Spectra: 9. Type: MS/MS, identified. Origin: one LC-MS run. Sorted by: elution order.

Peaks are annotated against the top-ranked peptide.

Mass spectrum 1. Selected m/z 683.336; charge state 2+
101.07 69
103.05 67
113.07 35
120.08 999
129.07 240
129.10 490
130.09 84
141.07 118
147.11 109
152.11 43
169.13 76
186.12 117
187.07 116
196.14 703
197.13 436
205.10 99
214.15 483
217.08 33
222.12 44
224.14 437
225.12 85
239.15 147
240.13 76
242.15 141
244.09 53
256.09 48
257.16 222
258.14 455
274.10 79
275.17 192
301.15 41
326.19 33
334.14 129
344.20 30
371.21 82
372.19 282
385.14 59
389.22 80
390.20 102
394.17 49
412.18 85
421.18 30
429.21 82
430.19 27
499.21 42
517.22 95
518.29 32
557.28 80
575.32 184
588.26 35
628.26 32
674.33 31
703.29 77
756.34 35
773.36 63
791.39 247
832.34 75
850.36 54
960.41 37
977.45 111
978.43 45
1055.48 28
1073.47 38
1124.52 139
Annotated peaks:
mz,ion
147.11,y1
275.17,y2
390.20,y3
518.29,y4
575.32,y5
791.39,y7
977.45,y9
1124.52,y10
242.15,b2
389.22,b3
129.10,y1-H2O
130.09,y1-NH3
257.16,y2-H2O
258.14,y2-NH3
960.41,y9-NH3
224.14,b2-H2O
225.12,b2-NH3
371.21,b3-H2O
372.19,b3-NH3
429.21,b4-NH3
101.07,a1
214.15,a2
674.33,parent-H2O^2
186.12,internal GK
187.07,internal GE
205.10,internal FG
217.08,internal ES
244.09,internal DQ
256.09,internal GES-H2O
274.10,internal GES
301.15,internal GKD
334.14,internal FGE
430.19,internal EGKD
120.08,immonium F
Potential peptides:
#1 QLFGESEGKDQK | 99%
Explained intensity: 67%
Source protein: Glucose-6-phosphate isomerase (pgi, A0A0B6ARQ1)
Residues: 286-297
Neutral mass: 1364.657 Da

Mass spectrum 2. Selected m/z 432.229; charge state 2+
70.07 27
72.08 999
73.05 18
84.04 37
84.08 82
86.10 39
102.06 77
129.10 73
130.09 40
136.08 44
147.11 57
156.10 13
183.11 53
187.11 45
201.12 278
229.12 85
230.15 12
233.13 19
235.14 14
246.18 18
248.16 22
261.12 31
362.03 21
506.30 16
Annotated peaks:
mz,ion
147.11,y1
246.18,y2
506.30,y4
229.12,b2
129.10,y1-H2O
130.09,y1-NH3
201.12,a2
233.13,internal PY-CO
261.12,internal PY
70.07,immonium P
72.08,immonium V
84.04,immonium E-H2O
84.08,immonium K-NH3
102.06,immonium E
136.08,immonium Y
Potential peptides:
#1 VEEPYVK | 95%
Explained intensity: 89%
Source protein: Elongation factor 4 (lepA, A0A0B6AJY3)
Residues: 408-414
Neutral mass: 862.443 Da

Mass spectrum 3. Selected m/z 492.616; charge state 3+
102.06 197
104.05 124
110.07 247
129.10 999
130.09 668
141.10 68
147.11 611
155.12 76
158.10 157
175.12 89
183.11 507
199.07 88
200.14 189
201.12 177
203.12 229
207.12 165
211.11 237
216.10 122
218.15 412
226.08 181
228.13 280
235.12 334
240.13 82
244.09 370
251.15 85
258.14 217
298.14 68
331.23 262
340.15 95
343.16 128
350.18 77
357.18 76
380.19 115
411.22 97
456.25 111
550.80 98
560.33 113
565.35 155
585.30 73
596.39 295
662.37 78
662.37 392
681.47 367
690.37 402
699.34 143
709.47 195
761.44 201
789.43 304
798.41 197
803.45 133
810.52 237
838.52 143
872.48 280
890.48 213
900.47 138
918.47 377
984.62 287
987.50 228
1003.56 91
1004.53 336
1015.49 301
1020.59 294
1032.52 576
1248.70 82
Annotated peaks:
mz,ion
147.11,y1
218.15,y2
331.23,y3
565.35,y5
1020.59,y9
560.33,y10^2
1248.70,y11
228.13,b2
129.10,y1-H2O
130.09,y1-NH3
201.12,y2-NH3
1003.56,y9-NH3
211.11,b2-NH3
340.15,b3-NH3
200.14,a2
343.16,internal NEV
456.25,internal VAER
102.06,immonium E
110.07,immonium H
Potential peptides:
#1 INEVAERVPHLAK | 99%
Explained intensity: 36%
Source protein: Dihydroxy-acid dehydratase (ilvD, A0A0B6AKN3)
Residues: 294-306
Neutral mass: 1474.826 Da

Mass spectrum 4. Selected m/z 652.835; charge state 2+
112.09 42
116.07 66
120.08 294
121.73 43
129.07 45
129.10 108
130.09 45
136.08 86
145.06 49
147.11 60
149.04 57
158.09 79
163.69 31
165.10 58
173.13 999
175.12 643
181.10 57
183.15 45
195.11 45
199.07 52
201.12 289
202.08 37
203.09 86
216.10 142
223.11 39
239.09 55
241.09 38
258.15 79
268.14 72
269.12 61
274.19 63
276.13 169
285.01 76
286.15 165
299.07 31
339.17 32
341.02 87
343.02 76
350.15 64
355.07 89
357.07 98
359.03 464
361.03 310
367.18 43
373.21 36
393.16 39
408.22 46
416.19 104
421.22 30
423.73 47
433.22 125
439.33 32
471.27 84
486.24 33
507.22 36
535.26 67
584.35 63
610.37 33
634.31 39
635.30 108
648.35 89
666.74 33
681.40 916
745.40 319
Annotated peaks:
mz,ion
175.12,y1
274.19,y2
421.22,y3
535.26,y4
648.35,y5
745.40,y6
373.21,y6^2
423.73,y7^2
201.12,b2
258.15,b3
158.09,y1-NH3
471.27,y4-CH4SO
584.35,y5-CH4SO
681.40,y6-CH4SO
173.13,a2
112.09,immonium R-NH3
Potential peptides:
#1 SLGSNTPINM[Oxidation]VR | 99%
Explained intensity: 49%
Source protein: Small ribosomal subunit protein uS5 (rpsE, A0A0B6AGQ3)
Residues: 127-138
Neutral mass: 1303.655 Da

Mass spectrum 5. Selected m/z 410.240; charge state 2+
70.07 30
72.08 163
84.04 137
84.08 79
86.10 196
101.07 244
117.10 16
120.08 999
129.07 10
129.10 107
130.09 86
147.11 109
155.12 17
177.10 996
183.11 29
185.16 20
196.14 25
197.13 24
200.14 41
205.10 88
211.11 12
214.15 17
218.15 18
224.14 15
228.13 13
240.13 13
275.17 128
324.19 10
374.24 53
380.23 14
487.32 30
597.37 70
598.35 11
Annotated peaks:
mz,ion
147.11,y1
218.15,y2
275.17,y3
374.24,y4
487.32,y5
205.10,b2
129.10,y1-H2O
130.09,y1-NH3
200.14,y2-H2O
598.35,y6-NH3
177.10,a2
129.07,internal GA
228.13,internal VGA
72.08,immonium V
84.04,immonium Q-NH3
84.08,immonium K-NH3
86.10,immonium L/I
101.07,immonium Q
120.08,immonium F
Potential peptides:
#1 GFQLVGAK | 99%
Explained intensity: 92%
Source protein: Nucleoside diphosphate kinase (ndk, A0A0B6AKI2)
Residues: 30-37
Neutral mass: 818.465 Da

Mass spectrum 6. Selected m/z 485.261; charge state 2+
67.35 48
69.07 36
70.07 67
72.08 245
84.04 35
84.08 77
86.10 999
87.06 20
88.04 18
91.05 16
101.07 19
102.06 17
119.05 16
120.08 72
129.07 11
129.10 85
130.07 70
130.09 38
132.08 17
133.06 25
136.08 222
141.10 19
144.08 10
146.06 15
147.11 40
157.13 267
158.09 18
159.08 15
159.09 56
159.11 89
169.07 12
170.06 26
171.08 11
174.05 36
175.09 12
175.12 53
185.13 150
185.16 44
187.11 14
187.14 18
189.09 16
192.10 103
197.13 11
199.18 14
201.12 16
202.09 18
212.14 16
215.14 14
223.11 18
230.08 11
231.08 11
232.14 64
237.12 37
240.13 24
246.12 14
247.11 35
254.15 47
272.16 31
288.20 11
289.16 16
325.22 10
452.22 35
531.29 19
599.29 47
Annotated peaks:
mz,ion
175.12,y1
289.16,y2
452.22,y3
599.29,y4
185.13,b2
272.16,b3
158.09,y1-NH3
254.15,b3-H2O
157.13,a2
159.08,internal AS
159.11,internal SV-CO
187.11,internal SV
72.08,immonium V
86.10,immonium L/I
87.06,immonium N
120.08,immonium F
136.08,immonium Y
Potential peptides:
#1 IASVFYNR | 99%
Explained intensity: 63%
Source protein: Endolytic murein transglycosylase (mltG, A0A0B6AYW2)
Residues: 255-262
Neutral mass: 968.507 Da

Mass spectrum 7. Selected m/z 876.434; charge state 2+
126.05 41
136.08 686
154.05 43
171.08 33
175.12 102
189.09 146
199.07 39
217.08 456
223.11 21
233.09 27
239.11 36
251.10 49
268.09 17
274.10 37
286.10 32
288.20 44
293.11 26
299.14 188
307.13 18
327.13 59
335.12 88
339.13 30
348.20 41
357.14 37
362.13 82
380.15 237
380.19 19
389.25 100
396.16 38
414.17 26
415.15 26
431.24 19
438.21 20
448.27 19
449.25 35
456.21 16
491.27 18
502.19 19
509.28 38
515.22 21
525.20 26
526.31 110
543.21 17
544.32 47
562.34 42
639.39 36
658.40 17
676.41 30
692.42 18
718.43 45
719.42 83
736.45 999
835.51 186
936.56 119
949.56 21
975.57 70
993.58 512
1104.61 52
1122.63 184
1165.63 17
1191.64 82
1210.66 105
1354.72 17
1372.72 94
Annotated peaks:
mz,ion
175.12,y1
288.20,y2
389.25,y3
526.31,y4
639.39,y5
736.45,y6
835.51,y7
936.56,y8
993.58,y9
1122.63,y10
1372.72,y12
217.08,b2
380.15,b3
543.21,b4
509.28,y4-NH3
718.43,y6-H2O
719.42,y6-NH3
975.57,y9-H2O
1104.61,y10-H2O
1191.64,y11-H2O
199.07,b2-H2O
362.13,b3-H2O
525.20,b4-H2O
189.09,a2
223.11,internal YS-CO
233.09,internal YS-H2O
239.11,internal HT
251.10,internal YS
274.10,internal SEG
293.11,internal EY
299.14,internal YY-CO
327.13,internal YY
348.20,internal PLH
396.16,internal YYS-H2O
414.17,internal YYS
449.25,internal PLHT
562.34,internal PLHTL
136.08,immonium Y
Potential peptides:
#1 SEYYSEGTVPLHTLR | 99%
Explained intensity: 87%
Source protein: Small ribosomal subunit protein uS3 (rpsC, A0A0B6AS60)
Residues: 164-178
Neutral mass: 1750.853 Da

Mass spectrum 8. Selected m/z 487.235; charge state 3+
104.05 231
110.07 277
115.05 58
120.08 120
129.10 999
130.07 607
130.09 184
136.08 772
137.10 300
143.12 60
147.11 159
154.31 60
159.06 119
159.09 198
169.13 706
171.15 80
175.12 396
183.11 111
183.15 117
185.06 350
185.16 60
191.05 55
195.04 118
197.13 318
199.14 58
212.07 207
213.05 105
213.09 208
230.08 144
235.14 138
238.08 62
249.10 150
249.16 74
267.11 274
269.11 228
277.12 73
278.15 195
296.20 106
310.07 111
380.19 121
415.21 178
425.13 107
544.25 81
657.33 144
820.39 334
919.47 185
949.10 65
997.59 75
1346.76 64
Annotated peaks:
mz,ion
147.11,y1
278.15,y2
415.21,y3
544.25,y4
657.33,y5
820.39,y6
919.47,y7
230.08,b2
129.10,y1-H2O
130.09,y1-NH3
212.07,b2-H2O
213.05,b2-NH3
425.13,b4-NH3
296.20,internal PVV
380.19,internal LEH
104.05,immonium M
110.07,immonium H
136.08,immonium Y
Potential peptides:
#1 DNDPVVYLEHMK | 99%
Explained intensity: 46%
Source protein: Pyruvate dehydrogenase E1 component subunit beta (pdhB, A0A0B6ARG6)
Residues: 164-175
Neutral mass: 1458.683 Da

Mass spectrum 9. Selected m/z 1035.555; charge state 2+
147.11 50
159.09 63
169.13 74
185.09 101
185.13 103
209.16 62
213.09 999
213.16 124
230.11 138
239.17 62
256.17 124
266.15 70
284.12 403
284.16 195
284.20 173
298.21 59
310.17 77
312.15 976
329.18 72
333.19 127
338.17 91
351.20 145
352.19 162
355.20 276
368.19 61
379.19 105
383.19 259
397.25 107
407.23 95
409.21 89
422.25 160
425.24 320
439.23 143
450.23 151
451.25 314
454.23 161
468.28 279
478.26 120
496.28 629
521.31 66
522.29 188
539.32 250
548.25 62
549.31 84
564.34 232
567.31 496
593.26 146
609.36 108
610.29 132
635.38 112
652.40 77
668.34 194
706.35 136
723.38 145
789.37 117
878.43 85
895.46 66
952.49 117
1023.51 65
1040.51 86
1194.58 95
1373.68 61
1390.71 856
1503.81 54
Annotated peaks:
mz,ion
147.11,y1
333.19,y2
668.34,y5
895.46,y7
952.49,y8
1023.51,y9
1194.58,y11
1390.71,y13
284.12,b3
383.19,b4
496.28,b5
567.31,b6
1503.81,b16
878.43,y7-NH3
1373.68,y13-NH3
478.26,b5-H2O
549.31,b6-H2O
355.20,a4
468.28,a5
539.32,a6
284.20,internal VLA
298.21,internal LAI
312.15,internal PDV
329.18,internal NIT
368.19,internal PVGN
425.24,internal PDVL
439.23,internal PVGNA
609.36,internal PDVLAI
159.09,immonium W
Potential peptides:
#1 APDVLAIPVGNAGNITAYWK | 99%
Explained intensity: 56%
Source protein: Threonine synthase (thrC, A0A0B6AS10)
Residues: 177-196
Neutral mass: 2069.095 Da

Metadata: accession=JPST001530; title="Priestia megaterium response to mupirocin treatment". The sample was prepared from Priestia megaterium NBRC 15308 = ATCC 14581. The protease used was trypsin. Which instrument? Q Exactive.